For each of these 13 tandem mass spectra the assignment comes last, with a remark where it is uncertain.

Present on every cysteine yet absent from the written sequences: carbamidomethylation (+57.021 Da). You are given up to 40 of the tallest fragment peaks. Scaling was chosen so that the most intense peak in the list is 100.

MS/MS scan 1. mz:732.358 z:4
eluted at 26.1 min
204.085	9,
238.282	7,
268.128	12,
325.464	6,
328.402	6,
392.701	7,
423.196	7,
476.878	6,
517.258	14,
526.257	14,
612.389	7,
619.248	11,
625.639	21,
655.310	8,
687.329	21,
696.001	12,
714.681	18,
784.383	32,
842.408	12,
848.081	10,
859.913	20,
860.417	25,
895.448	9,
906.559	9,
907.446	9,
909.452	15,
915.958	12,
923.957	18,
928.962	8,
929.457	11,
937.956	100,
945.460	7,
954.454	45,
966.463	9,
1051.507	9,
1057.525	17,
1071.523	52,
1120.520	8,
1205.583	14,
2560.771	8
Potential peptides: unassigned

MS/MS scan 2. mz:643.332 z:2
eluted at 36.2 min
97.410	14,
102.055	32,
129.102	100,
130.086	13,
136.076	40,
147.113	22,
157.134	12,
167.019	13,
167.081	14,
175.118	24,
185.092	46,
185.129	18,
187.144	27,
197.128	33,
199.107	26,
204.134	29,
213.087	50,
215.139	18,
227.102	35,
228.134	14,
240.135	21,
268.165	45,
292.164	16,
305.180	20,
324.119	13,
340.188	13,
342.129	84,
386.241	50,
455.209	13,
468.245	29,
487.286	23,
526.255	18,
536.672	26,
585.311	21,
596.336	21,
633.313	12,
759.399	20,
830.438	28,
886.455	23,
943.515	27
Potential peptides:
1. DPELAYKYTGK selected as M+1	very strong, 99%
Labelled peaks:
* 102.055 = immonium E
* 129.102 = y1-H2O
* 130.086 = y1-NH3
* 136.076 = immonium Y
* 147.113 = y1
* 157.134 = internal-LA-CO
* 185.092 = a2
* 185.129 = internal-LA
* 199.107 = internal-PE-CO
* 204.134 = y2
* 213.087 = b2
* 227.102 = internal-PE
* 292.164 = internal-YK
* 305.180 = y3
* 324.119 = b3-H2O
* 340.188 = internal-PEL
* 342.129 = b3
* 455.209 = b4
* 468.245 = y4
* 526.255 = b5
* 585.311 = y10++
* 596.336 = y5
* 759.399 = y6
* 830.438 = y7
* 943.515 = y8

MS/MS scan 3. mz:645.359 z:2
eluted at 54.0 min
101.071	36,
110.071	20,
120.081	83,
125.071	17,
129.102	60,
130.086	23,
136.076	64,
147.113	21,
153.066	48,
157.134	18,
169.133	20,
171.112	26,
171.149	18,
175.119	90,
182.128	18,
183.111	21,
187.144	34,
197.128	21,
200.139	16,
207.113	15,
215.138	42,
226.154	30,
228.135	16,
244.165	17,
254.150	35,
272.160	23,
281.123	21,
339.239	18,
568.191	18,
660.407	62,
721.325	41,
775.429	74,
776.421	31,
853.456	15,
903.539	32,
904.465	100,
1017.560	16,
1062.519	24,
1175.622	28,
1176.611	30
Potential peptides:
1. IGTLEDSTLIAR selected as M+1	very strong, 99%
Labelled peaks:
* 171.112 = b2
* 175.119 = y1
* 244.165 = a3
* 254.150 = b3-H2O
* 272.160 = b3
* 660.407 = y6
* 775.429 = y7
* 904.465 = y8
* 1017.560 = y9
* 1175.622 = y11

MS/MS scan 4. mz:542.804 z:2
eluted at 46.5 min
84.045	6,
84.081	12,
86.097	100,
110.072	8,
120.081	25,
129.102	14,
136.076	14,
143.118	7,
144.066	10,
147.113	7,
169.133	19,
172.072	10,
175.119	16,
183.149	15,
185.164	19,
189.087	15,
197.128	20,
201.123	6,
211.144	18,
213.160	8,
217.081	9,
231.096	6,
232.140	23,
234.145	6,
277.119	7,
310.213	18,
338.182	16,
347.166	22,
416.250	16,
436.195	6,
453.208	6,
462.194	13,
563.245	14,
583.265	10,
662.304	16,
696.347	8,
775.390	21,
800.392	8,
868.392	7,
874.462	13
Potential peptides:
1. LPVIVTN[Deamidated]DGR	very strong, 99%
Labelled peaks:
* 86.097 = immonium L/I
* 169.133 = internal-PV-CO
* 175.119 = y1
* 183.149 = a2
* 185.164 = internal-VI-CO
* 189.087 = internal-TN[Deamidated]-CO
* 197.128 = internal-PV
* 201.123 = internal-VT
* 211.144 = b2
* 213.160 = internal-VI
* 217.081 = internal-TN[Deamidated]
* 232.140 = y2
* 310.213 = b3
* 347.166 = y3
* 462.194 = y4
* 563.245 = y5
* 662.304 = y6
* 775.390 = y7
* 874.462 = y8

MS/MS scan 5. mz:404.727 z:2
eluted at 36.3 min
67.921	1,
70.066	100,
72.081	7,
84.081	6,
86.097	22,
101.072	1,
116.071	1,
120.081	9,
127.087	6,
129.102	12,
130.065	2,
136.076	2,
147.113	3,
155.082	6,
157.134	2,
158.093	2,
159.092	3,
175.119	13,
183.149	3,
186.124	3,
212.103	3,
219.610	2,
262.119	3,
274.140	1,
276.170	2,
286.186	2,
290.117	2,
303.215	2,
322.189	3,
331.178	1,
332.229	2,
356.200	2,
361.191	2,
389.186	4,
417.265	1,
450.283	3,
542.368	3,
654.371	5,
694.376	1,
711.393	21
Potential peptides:
1. PGGFFKR	very strong, 99%
Labelled peaks:
* 70.066 = immonium P
* 84.081 = immonium K-NH3
* 120.081 = immonium F
* 127.087 = a2
* 155.082 = b2
* 158.093 = y1-NH3
* 175.119 = y1
* 212.103 = b3
* 262.119 = internal-GGF
* 276.170 = internal-FK
* 286.186 = y2-NH3
* 303.215 = y2
* 356.200 = y6++
* 450.283 = y3
* 654.371 = y5
* 711.393 = y6

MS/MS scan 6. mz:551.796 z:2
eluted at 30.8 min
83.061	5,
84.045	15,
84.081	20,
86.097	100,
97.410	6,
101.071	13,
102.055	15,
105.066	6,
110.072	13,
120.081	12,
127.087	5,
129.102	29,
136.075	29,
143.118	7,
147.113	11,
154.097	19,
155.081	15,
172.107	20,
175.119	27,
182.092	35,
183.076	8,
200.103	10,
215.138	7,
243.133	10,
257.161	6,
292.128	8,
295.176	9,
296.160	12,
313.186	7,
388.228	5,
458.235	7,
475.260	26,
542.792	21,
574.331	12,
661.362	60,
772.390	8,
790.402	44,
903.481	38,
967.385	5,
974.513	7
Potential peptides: no reliable match

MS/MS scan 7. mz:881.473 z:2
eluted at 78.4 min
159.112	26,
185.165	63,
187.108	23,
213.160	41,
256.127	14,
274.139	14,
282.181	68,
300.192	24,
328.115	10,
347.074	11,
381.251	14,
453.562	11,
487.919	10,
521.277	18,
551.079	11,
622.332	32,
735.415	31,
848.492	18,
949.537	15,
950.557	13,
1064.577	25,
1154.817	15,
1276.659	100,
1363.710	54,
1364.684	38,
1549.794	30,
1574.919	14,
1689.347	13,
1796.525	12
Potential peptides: not identified

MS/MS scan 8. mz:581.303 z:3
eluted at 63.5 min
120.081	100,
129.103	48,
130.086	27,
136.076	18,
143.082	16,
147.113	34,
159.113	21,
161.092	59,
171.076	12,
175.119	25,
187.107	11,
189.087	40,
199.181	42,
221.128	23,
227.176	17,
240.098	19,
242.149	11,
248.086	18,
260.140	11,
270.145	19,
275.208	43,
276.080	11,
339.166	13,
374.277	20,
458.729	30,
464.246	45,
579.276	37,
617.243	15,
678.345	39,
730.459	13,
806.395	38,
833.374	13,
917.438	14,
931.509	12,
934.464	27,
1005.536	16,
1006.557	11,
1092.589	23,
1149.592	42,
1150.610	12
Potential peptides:
1. TSVGTFGSGW[Dioxidation]GWLVKK	strong, 85%
Labelled peaks:
* 120.081 = immonium F
* 129.103 = y1-H2O
* 130.086 = y1-NH3
* 147.113 = y1
* 159.113 = internal-SV-CO
* 161.092 = a2
* 171.076 = b2-H2O
* 187.107 = internal-SV
* 189.087 = b2
* 270.145 = b3-H2O
* 275.208 = y2
* 374.277 = y3
* 730.459 = y6
* 931.509 = y7-NH3
* 1005.536 = y8
* 1092.589 = y9
* 1149.592 = y10

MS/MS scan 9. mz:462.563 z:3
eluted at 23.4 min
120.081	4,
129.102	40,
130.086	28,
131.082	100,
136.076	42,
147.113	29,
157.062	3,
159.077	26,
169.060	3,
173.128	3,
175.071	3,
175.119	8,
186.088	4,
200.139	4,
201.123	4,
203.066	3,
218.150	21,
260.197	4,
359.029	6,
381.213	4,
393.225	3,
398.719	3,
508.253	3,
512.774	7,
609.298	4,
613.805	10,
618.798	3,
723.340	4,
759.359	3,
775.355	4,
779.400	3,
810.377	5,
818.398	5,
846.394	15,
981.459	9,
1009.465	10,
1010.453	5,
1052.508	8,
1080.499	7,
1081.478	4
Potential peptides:
1. SASDIDRSTAYAK selected as M+1	very strong, 99%
Labelled peaks:
* 129.102 = y1-H2O
* 130.086 = y1-NH3
* 131.082 = a2
* 136.076 = immonium Y
* 147.113 = y1
* 159.077 = b2
* 175.071 = internal-SD-CO
* 200.139 = y2-H2O
* 201.123 = y2-NH3
* 203.066 = internal-SD
* 218.150 = y2
* 381.213 = y3
* 398.719 = y7++
* 512.774 = y9++
* 613.805 = y11++
* 779.400 = y7-NH3

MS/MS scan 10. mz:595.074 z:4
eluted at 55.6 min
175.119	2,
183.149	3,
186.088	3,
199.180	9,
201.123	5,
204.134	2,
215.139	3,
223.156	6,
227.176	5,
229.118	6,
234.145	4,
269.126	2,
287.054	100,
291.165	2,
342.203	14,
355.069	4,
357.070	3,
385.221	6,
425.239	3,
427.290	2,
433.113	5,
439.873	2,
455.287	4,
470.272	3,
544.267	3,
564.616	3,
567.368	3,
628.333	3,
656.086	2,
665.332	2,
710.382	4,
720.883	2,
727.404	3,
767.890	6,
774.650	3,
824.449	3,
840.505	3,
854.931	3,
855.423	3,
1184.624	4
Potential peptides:
1. LIDLLTPGNANASEQLKEH[Oxidation]VAK	very weak, 35%
Labelled peaks:
* 199.180 = a2
* 201.123 = y2-NH3
* 227.176 = b2
* 269.126 = internal-PGN
* 342.203 = b3
* 427.290 = a4
* 455.287 = b4
* 470.272 = y4
* 628.333 = y11++
* 710.382 = y6-NH3
* 720.883 = y13++
* 727.404 = y6
* 840.505 = y7
* 854.931 = y16++
* 1184.624 = y10

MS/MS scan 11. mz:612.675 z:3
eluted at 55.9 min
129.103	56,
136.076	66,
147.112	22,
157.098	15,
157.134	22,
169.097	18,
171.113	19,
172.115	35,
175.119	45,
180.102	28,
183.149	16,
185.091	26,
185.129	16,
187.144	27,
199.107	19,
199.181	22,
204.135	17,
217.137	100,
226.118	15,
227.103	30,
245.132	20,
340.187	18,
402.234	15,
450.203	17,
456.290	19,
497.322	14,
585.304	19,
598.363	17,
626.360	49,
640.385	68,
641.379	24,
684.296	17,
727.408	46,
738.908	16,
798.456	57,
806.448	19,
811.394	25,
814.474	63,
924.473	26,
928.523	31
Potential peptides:
1. GKDGNLPEIIASPSPIAR selected as M+1	strong, 90%
Labelled peaks:
* 169.097 = b2-NH3
* 175.119 = y1
* 340.187 = internal-LPE
* 456.290 = y4
* 585.304 = b6
* 640.385 = y6
* 727.408 = y7
* 798.456 = y8
* 811.394 = b8
* 924.473 = b9

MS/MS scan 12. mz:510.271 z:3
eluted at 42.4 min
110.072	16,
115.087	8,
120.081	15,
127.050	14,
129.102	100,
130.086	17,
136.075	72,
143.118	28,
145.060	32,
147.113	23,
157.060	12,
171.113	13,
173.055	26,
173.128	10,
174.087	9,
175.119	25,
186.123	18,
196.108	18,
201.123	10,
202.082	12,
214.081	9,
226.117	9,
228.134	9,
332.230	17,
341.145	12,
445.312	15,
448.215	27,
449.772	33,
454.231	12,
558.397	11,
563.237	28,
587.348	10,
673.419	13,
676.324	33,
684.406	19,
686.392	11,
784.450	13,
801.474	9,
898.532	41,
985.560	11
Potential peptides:
1. N[Deamidated]GSGINSPQDLIGKK	strong, 90%
Labelled peaks:
* 129.102 = y1-H2O
* 130.086 = y1-NH3
* 145.060 = a2
* 147.113 = y1
* 173.055 = b2
* 202.082 = internal-GSG
* 332.230 = y3
* 341.145 = internal-PQD
* 445.312 = y4
* 449.772 = y8++
* 454.231 = internal-PQDL
* 558.397 = y5
* 673.419 = y6
* 784.450 = y7-NH3
* 801.474 = y7
* 898.532 = y8
* 985.560 = y9

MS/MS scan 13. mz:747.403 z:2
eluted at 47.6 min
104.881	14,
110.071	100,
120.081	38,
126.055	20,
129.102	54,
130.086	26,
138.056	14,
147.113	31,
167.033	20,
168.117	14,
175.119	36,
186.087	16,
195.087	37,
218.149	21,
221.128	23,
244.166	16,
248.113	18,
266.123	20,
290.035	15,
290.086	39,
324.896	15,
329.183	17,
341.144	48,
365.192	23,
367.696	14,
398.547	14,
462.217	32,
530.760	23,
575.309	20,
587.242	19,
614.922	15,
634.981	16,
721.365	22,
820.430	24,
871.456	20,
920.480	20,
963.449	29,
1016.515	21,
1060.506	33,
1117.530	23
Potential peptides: no reliable match

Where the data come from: The digesting enzyme was trypsin. Spectra were recorded on Q Exactive using HCD fragmentation.